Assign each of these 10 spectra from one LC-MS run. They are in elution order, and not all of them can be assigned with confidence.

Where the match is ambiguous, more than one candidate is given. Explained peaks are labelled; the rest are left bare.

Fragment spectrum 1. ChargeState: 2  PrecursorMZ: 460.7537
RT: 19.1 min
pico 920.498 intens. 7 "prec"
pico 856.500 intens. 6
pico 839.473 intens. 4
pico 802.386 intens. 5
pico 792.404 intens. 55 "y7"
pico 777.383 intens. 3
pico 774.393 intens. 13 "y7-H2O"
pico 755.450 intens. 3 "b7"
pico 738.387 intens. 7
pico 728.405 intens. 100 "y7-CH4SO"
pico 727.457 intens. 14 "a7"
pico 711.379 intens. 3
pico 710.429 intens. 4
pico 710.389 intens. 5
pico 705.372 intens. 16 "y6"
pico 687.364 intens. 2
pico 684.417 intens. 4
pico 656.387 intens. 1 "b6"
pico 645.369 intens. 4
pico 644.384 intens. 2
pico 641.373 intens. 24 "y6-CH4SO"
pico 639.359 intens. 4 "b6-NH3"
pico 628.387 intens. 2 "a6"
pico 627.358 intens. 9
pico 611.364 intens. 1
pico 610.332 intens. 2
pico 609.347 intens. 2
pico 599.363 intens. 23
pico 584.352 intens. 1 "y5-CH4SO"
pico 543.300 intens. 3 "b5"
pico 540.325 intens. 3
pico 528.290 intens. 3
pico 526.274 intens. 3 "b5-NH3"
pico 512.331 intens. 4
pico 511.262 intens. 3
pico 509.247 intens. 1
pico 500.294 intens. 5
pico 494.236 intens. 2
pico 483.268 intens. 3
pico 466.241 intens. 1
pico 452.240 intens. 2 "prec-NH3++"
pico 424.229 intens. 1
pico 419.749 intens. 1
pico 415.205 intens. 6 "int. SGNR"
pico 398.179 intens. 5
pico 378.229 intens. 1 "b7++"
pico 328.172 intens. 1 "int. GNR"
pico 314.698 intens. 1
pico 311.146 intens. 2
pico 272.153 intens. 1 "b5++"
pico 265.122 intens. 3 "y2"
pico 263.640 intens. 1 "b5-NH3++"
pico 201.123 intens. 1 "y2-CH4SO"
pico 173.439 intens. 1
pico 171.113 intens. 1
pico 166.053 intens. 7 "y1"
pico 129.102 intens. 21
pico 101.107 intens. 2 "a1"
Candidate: KSGNRIVM[Oxidation]
Estimated probability: 99%
Calculated mass: 919.4909 Da
Mass error: +2.1 ppm
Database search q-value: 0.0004
Source protein: Kinesin-like protein KIF1C (KIF1C, O43896)

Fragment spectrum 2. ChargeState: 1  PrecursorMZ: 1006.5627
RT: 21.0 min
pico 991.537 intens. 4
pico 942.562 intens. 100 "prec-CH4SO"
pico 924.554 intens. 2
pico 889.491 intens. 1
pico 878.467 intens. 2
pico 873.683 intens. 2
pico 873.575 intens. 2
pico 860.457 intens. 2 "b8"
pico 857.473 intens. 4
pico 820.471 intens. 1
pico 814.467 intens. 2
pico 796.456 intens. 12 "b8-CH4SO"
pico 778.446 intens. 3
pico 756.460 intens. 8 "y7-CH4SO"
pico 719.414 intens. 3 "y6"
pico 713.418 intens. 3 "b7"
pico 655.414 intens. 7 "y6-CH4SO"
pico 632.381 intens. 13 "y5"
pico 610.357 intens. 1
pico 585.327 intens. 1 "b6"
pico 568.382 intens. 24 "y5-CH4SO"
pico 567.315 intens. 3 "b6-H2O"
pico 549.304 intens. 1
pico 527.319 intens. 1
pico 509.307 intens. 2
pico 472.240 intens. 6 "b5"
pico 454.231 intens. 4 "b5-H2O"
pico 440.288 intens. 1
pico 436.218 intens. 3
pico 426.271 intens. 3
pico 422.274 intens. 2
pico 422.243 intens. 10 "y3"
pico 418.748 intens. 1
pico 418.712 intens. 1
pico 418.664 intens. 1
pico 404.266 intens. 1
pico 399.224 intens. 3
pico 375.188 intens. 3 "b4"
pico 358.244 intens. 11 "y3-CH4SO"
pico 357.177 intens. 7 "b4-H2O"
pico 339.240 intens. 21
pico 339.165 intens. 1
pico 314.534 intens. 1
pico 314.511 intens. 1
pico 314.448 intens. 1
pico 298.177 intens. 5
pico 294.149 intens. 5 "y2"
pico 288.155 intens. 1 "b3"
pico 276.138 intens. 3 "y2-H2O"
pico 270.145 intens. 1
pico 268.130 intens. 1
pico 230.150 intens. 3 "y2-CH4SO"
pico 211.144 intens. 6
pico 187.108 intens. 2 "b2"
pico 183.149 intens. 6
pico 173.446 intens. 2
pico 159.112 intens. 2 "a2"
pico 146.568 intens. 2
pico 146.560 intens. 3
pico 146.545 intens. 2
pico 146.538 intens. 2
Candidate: SVTSPIKM[Oxidation]K
Estimated probability: 99%
Calculated mass: 1005.5529 Da
Mass error: +2.5 ppm
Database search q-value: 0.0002
Source protein: Cyclin-T2 (CCNT2, O60583)

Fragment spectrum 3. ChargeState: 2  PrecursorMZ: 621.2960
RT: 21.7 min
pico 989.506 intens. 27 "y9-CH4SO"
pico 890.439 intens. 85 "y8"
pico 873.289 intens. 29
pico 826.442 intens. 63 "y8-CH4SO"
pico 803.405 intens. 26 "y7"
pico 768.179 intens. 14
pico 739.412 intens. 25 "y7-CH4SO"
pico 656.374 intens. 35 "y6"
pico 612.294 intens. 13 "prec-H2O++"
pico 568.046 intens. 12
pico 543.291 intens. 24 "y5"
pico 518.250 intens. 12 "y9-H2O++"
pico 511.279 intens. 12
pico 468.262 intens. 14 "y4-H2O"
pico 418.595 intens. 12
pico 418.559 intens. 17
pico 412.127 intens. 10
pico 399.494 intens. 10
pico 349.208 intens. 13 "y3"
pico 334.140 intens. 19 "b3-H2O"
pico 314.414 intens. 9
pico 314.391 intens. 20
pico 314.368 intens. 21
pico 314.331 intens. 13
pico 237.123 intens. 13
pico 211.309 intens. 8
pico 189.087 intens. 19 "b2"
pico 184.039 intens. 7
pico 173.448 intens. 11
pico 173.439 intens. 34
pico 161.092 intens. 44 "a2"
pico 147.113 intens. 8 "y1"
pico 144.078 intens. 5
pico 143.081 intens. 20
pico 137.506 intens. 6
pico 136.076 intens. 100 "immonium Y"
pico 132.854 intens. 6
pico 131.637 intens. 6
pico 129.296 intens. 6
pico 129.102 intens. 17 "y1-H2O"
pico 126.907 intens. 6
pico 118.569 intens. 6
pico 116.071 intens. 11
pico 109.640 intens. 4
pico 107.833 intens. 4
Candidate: STYSM[Oxidation]LGHTTK
Estimated probability: 99%
Calculated mass: 1240.5758 Da
Mass error: +1.3 ppm
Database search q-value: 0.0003
Source protein: General transcription and DNA repair factor IIH helicase/translocase subunit XPB (ERCC3, P19447)

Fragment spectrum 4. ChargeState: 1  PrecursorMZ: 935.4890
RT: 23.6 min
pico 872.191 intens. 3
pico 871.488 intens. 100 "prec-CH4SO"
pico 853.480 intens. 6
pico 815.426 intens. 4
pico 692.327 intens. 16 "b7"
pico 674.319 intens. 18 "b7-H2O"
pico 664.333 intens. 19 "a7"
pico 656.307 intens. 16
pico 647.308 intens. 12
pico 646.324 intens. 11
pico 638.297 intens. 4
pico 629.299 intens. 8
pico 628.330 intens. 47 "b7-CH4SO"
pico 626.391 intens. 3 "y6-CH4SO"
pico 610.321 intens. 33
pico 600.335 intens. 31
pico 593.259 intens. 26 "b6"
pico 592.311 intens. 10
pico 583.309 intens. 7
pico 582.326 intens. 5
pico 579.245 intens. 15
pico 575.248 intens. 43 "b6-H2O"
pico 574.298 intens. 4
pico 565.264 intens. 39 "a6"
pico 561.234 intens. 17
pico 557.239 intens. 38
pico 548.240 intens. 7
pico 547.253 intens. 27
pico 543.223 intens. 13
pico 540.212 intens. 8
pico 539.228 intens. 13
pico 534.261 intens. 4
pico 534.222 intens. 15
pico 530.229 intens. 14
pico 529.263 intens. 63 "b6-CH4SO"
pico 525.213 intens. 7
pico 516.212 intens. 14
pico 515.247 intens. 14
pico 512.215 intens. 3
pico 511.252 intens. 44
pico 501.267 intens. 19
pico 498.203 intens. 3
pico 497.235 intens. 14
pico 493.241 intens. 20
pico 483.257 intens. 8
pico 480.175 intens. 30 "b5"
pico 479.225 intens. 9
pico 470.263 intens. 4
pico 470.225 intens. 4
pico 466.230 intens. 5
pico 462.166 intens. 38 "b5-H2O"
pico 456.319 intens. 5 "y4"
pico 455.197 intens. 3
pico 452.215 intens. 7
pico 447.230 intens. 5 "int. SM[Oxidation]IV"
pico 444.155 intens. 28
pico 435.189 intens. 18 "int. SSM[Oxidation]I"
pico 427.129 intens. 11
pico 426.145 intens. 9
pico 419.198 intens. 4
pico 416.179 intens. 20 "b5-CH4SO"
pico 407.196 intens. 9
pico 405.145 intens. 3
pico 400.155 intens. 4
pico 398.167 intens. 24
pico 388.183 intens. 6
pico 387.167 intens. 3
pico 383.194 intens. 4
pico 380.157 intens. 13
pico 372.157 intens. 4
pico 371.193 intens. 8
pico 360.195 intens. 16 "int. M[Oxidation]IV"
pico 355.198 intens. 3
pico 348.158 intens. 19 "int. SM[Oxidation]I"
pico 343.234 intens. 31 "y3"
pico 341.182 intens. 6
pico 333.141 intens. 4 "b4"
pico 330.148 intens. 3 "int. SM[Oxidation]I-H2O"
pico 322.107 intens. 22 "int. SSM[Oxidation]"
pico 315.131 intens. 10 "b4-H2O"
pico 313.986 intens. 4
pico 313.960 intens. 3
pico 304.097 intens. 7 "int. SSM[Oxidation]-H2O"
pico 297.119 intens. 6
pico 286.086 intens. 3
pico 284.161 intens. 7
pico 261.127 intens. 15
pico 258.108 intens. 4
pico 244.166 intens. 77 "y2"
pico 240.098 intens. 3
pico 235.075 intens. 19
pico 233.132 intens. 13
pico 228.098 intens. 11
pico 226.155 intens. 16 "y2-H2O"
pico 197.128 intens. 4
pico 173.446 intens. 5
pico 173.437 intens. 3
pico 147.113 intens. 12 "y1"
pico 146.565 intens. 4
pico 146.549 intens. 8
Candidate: GTSSM[Oxidation]IVPK
Estimated probability: 99%
Calculated mass: 934.4794 Da
Mass error: +2.5 ppm
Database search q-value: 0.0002
Source protein: F-box/WD repeat-containing protein 1A (BTRC, Q9Y297)

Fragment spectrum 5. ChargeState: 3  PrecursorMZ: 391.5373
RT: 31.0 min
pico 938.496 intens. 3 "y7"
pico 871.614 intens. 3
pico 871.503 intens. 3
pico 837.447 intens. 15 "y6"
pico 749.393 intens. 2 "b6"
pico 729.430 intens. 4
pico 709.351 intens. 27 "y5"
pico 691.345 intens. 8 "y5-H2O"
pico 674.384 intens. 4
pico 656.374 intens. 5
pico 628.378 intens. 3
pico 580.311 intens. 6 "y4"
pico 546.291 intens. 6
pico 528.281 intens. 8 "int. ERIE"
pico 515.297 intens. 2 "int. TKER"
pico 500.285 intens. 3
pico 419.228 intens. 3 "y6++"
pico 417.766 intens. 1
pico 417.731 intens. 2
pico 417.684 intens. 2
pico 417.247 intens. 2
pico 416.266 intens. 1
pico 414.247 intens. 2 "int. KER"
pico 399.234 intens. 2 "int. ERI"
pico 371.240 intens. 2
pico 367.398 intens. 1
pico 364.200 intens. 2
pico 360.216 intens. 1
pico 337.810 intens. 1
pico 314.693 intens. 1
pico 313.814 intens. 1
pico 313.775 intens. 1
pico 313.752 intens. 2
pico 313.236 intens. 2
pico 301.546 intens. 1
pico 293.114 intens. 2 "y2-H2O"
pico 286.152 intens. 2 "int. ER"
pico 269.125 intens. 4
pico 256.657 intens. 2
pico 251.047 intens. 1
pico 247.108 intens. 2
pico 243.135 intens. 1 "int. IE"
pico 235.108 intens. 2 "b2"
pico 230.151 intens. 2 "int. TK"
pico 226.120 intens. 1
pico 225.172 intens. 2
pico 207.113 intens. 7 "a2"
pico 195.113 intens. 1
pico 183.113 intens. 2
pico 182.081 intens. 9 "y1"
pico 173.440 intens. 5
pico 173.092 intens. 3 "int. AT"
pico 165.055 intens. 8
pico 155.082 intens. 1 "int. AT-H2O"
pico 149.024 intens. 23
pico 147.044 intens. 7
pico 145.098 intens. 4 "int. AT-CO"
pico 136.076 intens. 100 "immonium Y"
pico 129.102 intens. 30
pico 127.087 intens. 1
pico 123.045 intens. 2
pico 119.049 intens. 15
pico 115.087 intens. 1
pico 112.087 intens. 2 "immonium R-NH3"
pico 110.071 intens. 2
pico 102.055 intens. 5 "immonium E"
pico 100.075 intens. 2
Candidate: YATKERIEY
Estimated probability: 99%
Calculated mass: 1171.5873 Da
Mass error: +2.3 ppm
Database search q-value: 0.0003
Source protein: Golgi pH regulator A (GPR89A, B7ZAQ6)

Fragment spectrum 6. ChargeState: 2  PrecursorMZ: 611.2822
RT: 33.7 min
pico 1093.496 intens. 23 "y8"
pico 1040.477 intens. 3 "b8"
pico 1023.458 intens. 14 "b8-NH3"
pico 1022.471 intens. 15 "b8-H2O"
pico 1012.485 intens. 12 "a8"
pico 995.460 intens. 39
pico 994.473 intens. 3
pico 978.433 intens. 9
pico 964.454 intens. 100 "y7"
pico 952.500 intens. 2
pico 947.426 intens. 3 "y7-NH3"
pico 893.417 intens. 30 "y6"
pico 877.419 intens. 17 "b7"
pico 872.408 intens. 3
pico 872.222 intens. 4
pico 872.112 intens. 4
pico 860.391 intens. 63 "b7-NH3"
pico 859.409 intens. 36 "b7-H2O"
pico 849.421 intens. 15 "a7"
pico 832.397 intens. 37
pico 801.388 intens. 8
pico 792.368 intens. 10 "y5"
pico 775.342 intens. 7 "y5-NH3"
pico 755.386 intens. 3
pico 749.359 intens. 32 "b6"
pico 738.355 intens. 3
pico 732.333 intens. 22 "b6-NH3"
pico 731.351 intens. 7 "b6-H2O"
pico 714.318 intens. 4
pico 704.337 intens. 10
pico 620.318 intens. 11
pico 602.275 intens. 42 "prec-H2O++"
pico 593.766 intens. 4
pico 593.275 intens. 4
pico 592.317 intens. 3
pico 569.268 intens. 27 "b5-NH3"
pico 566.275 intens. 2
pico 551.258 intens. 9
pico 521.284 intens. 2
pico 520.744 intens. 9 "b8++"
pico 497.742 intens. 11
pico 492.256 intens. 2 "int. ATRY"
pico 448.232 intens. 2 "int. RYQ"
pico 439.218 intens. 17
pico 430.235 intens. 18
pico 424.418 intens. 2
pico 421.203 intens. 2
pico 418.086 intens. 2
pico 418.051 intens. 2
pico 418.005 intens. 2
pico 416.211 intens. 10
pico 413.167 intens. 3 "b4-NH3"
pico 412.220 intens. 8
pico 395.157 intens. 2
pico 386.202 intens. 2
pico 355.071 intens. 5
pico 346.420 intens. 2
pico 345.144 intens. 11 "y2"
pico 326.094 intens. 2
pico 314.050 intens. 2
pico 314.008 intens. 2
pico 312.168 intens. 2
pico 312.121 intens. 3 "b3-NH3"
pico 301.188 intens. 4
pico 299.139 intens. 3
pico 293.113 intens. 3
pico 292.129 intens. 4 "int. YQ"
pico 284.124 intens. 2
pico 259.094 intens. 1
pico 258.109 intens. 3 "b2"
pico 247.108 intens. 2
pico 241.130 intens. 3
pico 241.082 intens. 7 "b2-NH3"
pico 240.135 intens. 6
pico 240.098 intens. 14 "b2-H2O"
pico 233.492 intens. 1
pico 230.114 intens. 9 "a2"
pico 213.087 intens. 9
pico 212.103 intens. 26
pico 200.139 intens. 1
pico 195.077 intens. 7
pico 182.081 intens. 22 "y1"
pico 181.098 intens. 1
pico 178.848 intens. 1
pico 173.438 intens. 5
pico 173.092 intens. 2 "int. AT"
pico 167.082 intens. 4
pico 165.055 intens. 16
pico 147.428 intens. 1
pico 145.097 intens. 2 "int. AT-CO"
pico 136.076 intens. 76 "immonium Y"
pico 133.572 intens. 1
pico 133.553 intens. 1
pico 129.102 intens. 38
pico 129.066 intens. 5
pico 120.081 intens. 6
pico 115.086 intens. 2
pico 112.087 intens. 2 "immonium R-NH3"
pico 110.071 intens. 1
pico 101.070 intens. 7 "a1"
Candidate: QEATRYQYY
Estimated probability: 99%
Calculated mass: 1220.5462 Da
Mass error: +3.0 ppm
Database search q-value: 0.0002
Source protein: Tyrosine-protein phosphatase non-receptor type 14 (PTPN14, Q15678)

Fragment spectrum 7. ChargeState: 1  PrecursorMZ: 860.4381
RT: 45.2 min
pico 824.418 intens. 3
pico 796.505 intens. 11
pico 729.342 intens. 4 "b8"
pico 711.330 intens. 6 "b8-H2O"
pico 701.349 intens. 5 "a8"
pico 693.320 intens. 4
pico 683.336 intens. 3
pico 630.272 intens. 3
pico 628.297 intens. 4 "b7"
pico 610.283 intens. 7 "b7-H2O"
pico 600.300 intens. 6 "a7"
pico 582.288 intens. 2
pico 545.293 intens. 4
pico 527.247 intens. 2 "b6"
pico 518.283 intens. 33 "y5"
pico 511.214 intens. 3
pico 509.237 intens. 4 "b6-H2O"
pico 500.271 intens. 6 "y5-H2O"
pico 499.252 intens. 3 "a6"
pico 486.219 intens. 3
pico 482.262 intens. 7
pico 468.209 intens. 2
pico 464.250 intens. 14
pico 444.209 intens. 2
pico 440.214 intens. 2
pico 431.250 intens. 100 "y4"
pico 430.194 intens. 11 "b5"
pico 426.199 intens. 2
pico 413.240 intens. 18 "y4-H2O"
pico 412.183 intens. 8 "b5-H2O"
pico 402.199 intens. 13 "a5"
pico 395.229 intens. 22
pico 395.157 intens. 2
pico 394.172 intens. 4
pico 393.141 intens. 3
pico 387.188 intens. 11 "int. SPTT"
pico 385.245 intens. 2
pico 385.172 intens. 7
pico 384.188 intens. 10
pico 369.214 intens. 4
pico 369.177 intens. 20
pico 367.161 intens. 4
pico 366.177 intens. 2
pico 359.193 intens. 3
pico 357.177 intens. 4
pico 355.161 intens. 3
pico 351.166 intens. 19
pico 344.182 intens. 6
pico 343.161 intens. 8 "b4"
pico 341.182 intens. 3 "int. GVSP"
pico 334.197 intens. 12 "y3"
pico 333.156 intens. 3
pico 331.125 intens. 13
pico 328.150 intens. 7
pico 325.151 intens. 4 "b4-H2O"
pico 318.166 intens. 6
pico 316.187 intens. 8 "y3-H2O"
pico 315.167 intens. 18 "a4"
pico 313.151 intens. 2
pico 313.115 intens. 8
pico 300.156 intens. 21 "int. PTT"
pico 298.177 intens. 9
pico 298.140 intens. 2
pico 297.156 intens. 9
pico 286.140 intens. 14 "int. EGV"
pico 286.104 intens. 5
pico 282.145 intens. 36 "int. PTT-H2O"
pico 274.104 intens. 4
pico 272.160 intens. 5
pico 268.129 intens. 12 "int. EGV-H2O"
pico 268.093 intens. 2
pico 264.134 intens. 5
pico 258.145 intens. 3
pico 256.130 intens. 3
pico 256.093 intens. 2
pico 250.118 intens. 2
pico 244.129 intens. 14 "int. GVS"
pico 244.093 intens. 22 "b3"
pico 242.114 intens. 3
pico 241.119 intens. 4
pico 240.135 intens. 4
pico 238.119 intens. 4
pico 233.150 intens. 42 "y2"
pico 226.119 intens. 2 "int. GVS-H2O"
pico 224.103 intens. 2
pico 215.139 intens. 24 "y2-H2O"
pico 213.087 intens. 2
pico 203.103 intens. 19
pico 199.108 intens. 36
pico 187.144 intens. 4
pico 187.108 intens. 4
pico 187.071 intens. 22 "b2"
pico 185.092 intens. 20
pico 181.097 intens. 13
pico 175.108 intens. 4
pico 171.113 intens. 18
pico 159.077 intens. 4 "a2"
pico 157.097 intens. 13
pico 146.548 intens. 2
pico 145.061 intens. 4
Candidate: GEGVSPTTI
Estimated probability: 99%
Calculated mass: 859.4287 Da
Mass error: +2.5 ppm
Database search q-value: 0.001
Source protein: Mucin-16 (MUC16, Q8WXI7)

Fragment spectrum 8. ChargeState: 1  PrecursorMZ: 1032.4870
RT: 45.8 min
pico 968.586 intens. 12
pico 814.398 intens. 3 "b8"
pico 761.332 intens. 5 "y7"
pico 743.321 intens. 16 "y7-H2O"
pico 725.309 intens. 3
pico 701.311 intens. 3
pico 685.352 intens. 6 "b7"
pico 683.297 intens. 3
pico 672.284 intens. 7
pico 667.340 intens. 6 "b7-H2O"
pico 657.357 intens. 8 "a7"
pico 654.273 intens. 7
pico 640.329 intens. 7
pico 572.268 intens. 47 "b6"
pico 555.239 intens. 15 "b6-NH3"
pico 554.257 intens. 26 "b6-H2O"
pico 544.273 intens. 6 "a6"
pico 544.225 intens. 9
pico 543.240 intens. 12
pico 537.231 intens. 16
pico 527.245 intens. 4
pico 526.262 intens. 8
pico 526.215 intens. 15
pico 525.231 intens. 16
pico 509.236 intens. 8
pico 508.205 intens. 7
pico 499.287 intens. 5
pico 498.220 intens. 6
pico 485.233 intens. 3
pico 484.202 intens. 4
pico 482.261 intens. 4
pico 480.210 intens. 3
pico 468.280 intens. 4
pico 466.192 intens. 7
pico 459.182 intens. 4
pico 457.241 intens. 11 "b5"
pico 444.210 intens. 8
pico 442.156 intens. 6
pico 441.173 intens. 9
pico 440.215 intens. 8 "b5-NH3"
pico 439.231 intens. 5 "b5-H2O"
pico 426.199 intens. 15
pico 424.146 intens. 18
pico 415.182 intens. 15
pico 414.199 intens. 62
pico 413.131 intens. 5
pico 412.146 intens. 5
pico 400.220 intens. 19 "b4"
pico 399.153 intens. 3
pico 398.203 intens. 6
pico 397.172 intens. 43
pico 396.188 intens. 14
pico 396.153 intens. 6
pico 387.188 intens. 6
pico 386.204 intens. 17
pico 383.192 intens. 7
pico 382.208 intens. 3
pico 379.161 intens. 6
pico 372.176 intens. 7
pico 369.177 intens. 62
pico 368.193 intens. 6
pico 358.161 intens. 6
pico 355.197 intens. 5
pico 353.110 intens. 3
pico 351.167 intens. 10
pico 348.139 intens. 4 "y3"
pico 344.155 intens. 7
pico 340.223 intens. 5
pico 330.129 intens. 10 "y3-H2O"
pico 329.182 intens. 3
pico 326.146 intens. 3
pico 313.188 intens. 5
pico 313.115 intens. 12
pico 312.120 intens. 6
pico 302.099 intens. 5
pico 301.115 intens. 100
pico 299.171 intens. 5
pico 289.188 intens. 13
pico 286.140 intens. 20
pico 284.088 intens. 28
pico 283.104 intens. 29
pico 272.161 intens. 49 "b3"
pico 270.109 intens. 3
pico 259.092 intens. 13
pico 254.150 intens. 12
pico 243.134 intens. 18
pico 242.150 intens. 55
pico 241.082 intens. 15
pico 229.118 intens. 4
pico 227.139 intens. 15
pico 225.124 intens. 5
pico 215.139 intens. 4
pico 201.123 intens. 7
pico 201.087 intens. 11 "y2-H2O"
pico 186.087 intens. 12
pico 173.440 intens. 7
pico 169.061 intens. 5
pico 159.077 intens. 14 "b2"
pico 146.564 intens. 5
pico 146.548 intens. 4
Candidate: SAIQGDIEEA
Estimated probability: 99%
Calculated mass: 1031.4771 Da
Mass error: +2.5 ppm
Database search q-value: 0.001
Source protein: Riboflavin kinase (RFK, Q969G6)

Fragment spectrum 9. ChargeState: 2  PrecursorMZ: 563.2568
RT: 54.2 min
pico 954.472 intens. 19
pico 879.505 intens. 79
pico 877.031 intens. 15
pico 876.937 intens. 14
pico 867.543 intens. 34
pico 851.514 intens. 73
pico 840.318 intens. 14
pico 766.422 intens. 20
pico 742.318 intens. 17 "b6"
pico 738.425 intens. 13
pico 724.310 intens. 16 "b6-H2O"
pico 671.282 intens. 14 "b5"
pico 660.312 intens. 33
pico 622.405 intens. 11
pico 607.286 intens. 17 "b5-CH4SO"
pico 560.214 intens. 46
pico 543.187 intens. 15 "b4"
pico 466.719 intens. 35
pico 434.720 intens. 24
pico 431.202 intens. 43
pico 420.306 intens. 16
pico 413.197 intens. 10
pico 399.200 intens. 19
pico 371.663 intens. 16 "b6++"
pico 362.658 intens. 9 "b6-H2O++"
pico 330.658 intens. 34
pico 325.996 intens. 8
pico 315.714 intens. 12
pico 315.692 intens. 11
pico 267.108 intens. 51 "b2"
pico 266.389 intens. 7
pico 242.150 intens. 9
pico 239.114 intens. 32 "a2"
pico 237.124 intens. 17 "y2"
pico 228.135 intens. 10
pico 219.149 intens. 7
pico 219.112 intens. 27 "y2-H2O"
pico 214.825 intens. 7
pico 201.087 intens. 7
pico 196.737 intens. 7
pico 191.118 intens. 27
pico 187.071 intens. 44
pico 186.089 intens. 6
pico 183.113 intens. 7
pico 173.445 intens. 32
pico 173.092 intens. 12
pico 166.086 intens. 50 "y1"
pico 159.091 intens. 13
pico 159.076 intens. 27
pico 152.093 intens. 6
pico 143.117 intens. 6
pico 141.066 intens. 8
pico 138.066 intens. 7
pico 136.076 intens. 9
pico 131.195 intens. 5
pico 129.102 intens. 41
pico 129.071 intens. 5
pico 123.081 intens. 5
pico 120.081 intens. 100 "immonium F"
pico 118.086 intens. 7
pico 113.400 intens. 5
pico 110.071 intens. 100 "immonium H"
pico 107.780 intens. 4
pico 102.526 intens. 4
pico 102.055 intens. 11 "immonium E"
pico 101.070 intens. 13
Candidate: HEM[Oxidation]EKAFAF
Estimated probability: 99%
Calculated mass: 1124.4961 Da
Mass error: +2.6 ppm
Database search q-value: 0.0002
Source protein: E3 ubiquitin-protein ligase makorin-2 (MKRN2, Q9H000)

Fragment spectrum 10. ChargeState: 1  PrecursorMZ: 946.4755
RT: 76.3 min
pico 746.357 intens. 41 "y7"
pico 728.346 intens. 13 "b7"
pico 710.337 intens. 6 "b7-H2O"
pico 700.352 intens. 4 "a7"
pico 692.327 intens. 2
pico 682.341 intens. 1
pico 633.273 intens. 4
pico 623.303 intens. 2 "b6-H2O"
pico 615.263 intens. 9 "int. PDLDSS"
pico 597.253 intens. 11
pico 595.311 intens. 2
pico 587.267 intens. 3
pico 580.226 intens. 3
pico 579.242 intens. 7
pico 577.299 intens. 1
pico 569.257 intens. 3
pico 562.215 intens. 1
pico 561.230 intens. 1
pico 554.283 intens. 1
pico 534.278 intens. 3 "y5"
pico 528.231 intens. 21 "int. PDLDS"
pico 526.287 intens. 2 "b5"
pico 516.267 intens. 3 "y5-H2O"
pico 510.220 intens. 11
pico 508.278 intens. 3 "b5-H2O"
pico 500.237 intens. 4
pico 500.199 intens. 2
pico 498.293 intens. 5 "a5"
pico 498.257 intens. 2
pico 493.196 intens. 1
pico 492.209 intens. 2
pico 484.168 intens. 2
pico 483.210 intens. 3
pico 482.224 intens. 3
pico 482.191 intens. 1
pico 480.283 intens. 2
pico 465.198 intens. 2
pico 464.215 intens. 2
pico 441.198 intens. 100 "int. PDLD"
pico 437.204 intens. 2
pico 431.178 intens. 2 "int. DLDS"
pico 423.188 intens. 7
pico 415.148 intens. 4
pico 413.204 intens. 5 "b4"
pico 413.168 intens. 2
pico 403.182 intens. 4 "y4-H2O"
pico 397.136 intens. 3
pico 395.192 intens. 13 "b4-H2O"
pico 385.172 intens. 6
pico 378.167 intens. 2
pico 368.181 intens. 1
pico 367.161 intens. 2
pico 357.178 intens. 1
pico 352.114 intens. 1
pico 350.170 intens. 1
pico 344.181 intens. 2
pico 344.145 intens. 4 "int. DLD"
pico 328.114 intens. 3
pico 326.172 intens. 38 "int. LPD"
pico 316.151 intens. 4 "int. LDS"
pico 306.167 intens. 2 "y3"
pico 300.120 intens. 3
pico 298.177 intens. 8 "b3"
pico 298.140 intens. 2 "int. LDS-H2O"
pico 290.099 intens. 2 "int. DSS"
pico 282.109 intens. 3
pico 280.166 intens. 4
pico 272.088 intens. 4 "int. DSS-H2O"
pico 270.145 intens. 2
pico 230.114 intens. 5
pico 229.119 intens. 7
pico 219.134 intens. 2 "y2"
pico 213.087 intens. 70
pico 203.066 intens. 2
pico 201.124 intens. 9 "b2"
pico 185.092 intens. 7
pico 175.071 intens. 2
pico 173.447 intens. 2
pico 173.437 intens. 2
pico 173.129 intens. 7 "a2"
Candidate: SLPDLDSSL
Estimated probability: 75%
Other candidates: SIPDLSSLD - 25%
The fragments do not clearly separate these candidates.

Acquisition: This sample is of Homo sapiens origin. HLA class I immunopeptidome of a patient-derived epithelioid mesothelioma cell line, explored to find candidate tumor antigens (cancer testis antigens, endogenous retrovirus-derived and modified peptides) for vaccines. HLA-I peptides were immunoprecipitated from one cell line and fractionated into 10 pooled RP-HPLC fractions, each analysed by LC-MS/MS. No enzymatic digestion preceded the measurement of these peptides. Mass spectrometer used: Orbitrap Fusion.